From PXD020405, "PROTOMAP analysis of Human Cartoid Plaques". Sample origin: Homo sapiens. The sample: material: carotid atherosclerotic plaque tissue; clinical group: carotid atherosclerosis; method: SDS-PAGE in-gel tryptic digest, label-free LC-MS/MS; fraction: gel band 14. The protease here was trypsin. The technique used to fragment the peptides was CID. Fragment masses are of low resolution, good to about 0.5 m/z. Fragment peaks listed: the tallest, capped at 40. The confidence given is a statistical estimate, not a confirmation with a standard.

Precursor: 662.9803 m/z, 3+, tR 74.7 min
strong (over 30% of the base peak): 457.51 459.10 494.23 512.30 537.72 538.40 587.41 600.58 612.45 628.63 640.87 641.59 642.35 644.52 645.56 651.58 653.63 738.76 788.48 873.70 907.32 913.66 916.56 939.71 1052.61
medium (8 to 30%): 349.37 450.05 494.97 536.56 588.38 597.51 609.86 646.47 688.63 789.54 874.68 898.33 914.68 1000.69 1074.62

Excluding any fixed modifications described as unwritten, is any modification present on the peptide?
Yes. Mods: oxidation on M12 and propionamide on C15.

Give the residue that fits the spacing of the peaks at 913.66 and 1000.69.
Gap: 87.03 | Match: serine (S) | Residue mass: 87.03

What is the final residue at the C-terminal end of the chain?
Arginine, written R.

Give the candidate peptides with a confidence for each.
IQKLESDVSAQM(ox)EYC(pam)R (85%)

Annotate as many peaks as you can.
- y2, 349.37
- b8++, 457.51
- y3, 512.30
- b10++, 536.56
- y8++, 537.72
- y9++, 587.41
- b11++, 600.58
- b5, 612.45
- y4, 641.59
- y11++, 688.63
- b13++, 738.76
- y5, 788.48
- y5 iso1, 789.54
- y14++, 873.70
- b15-H2O++ or y6-H2O, 898.33
- b15++, 907.32
- b8, 913.66
- b8 iso1, 914.68
- y6, 916.56
- b9, 1000.69
- y8, 1074.62

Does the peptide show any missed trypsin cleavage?
Missed cleavages: 1; C-terminal to K3.